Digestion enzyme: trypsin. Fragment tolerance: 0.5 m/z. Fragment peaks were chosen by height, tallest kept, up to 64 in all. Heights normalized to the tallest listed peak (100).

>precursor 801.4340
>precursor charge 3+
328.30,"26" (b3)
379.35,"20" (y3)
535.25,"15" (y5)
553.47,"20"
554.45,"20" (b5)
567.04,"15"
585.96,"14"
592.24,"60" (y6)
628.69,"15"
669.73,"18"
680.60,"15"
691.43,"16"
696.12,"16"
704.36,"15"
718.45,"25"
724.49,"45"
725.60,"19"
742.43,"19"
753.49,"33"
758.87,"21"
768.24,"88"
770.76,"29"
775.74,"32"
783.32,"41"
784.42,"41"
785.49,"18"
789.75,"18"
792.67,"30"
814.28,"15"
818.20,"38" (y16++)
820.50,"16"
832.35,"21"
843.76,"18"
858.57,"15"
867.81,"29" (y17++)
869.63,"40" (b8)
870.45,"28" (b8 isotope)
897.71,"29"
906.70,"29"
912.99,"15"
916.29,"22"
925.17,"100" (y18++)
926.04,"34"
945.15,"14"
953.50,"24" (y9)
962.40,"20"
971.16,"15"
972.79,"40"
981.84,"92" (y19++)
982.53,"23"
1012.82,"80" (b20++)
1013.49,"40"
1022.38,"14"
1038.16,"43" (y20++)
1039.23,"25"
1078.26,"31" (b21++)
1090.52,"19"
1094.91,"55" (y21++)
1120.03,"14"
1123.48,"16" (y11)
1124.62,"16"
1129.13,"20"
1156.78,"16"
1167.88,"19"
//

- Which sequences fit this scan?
  DVLLLDVTPLSLGIETMGGVMTK (prob. 99%)